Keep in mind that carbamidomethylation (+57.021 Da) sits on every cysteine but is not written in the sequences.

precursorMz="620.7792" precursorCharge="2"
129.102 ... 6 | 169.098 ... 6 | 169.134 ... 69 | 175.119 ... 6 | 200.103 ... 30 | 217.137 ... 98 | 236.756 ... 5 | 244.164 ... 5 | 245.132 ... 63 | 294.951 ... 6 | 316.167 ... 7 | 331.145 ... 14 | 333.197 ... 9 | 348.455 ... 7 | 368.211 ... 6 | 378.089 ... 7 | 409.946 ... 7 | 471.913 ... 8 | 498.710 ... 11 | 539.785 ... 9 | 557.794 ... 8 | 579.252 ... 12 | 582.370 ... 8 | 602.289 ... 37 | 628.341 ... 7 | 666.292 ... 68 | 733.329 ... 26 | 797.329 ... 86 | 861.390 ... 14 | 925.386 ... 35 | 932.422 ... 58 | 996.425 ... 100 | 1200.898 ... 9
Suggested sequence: IMAQMSEM(+15.99)QR (confident)
Modifications: oxidation on M8 | Elemental formula: C48H85N15O17S3 | Explained intensity: 79% | Organism: Homo sapiens | Residues the ladder does not order: I1-M2, E7-Q9
Peaks accounted for: y1 175.119, int AQ 200.103, a2 217.137, b2 245.132, b3 316.167, int MAQ 331.145, y8 2+ 498.710, y4 579.252, y5-CH4SO 602.289, y5 666.292, y6-CH4SO 733.329, y6 797.329, y7-CH4SO 861.390, y7 925.386, y8-CH4SO 932.422, y8 996.425

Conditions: Sample species: Homo sapiens. Protease used: trypsin. Fragmentation technique: HCD.